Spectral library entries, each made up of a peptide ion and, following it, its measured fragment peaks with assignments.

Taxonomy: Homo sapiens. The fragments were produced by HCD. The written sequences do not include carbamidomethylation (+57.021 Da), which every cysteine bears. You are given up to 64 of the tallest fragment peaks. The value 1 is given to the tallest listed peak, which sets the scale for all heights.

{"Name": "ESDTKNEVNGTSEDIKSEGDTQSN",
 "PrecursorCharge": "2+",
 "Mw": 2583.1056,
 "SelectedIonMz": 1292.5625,
 "masses": [230.114,348.149,415.145,433.156,449.199,621.246,657.284,658.278,675.294,750.291,804.338,805.374,833.364,837.320,885.398,886.383,903.404,948.390,965.410,1017.454,1059.459,1061.471,1068.462,1078.494,1109.995,1118.506,1127.016,1174.501,1175.513,1183.021,1183.502,1193.515,1218.021,1226.539,1227.519,1266.542,1271.581,1274.539,1275.055,1283.577,1284.055,1285.522,1391.607,1409.582,1410.616,1488.630,1489.597,1506.621,1550.649,1567.667,1585.592,1619.705,1664.700,1666.722,1681.714,1730.777,1747.799,1781.780,1910.810,1963.886,1964.861,2023.887,2024.893,2135.928],
 "heights": [0.05,0.04,0.05,0.05,0.09,0.04,0.05,0.04,0.04,0.05,0.14,0.10,0.03,0.16,0.05,0.04,0.13,0.10,0.21,0.13,0.04,0.09,0.08,0.32,0.04,0.09,0.20,0.04,0.09,0.10,0.04,0.04,0.08,0.04,0.05,0.10,0.03,0.04,0.41,0.40,1.00,0.19,0.04,0.04,0.09,0.04,0.07,0.19,0.10,0.12,0.04,0.09,0.10,0.03,0.20,0.08,0.09,0.09,0.05,0.10,0.05,0.05,0.08,0.05],
 "ann": ["int. TQ","y3","b4-H2O","b4","y4","y6","b6-H2O","b6-NH3","b6","y7","b7","","","y8","b8-H2O","b8-NH3","b8","y9-NH3","y9","b9","b20-H2O^2","y10-NH3","b20^2","y10","b21-H2O^2","y21-NH3^2","y21^2","b22-NH3^2","b11","b22^2","","y11","b23-NH3^2","b23^2","","","","","","prec-H2O^2","prec-NH3^2","","b13","y13","","b14-H2O","b14-NH3","b14","y15-NH3","y15","","b15","y16-NH3","","y16","b16-NH3","b16","","","b18","","y19","y19 isotope","b20"]}
Reliability: 0.99

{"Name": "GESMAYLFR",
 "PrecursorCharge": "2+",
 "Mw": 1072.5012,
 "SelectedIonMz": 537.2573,
 "masses": [120.081,124.039,136.076,141.066,143.081,158.092,159.076,170.045,173.074,175.090,175.119,187.071,190.097,191.085,199.071,201.069,203.085,207.113,219.079,225.087,228.132,229.081,235.107,236.103,238.082,249.160,256.092,261.159,272.106,274.103,277.154,290.117,293.123,300.118,305.160,311.134,322.187,329.146,330.112,342.111,348.190,359.137,366.148,382.171,387.132,400.184,418.244,425.185,435.270,453.179,458.172,463.731,528.253,581.308,598.334,616.380,652.348,669.370,731.403,800.411,844.487,869.437,870.430,887.442],
 "heights": [0.02,0.05,0.04,0.19,0.13,0.02,0.29,0.01,0.01,0.01,0.14,0.30,0.02,0.14,0.01,0.01,0.02,0.02,0.09,0.02,0.01,0.01,0.04,0.01,0.02,0.01,0.16,0.01,0.04,0.18,0.01,0.05,0.02,0.01,0.09,0.09,0.13,0.03,0.02,0.01,0.02,0.01,0.02,0.02,0.02,0.01,0.04,0.01,0.22,0.02,0.02,0.01,0.01,0.03,0.58,0.01,0.02,1.00,0.01,0.27,0.01,0.02,0.03,0.67],
 "ann": ["imm F","","imm Y","","","y1-NH3","a2","","","int. MA-CO","y1","b2","","int. SM-CO","","int. SM-H2O","int. MA","int. AY-CO","int. SM","","","","int. AY","","","int. YL-CO","b3-H2O","int. LF","int. SMA-H2O","b3","int. YL","int. SMA","","","y2-NH3","","y2","","","","int. AYL","","int. MAY","","b4-H2O","","y3-NH3","","y3","int. SMAY","b5-H2O","","prec-H2O^2","y4-NH3","y4","","y5-NH3","y5","","y6","","y7-H2O","","y7"]}
Reliability: 0.99